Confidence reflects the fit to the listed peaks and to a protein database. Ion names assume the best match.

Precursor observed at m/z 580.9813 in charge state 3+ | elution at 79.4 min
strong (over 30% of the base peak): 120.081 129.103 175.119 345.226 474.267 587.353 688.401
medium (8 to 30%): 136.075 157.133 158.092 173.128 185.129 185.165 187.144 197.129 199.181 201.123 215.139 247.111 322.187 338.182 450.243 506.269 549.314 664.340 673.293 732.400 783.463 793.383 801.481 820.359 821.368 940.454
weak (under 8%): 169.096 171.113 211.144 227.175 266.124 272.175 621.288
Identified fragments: imm F (120.081), a2 (157.133), y1-NH3 (158.092), int(GL) (171.113), y1 (175.119), b2 (185.129), int(LT-CO) (187.144), int(LT-H2O) (197.129), int(LT) (215.139), int(HQ) (266.124), b3 (322.187), y3 (345.226), b4 (450.243), y4 (474.267), b5 (549.314), y5 (587.353), b6 (664.340), y6 (688.401), y7-H2O (783.463), b7 (793.383), y7 (801.481), b8 (940.454)
Sequences that fit:
#1 AIHQVDEFLTLEGLR (near certain)
Elemental formula: C78H125N21O24; Precursor error: +0.8 ppm; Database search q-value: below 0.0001; Protein: Type III pantothenate kinase (coaX, Q1D4U7); Protein's organism: Myxococcus xanthus; Neutral mass: 1739.922 Da; Order not fixed by the main ion series: A1-I2, G13-L14

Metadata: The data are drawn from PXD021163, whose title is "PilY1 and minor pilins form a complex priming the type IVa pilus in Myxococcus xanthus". Species sampled: Myxococcus xanthus DK 1622. Recorded for this sample: strain: DK1622 derivative. The proteins underwent trypsin digestion. Spectra were acquired on Q Exactive.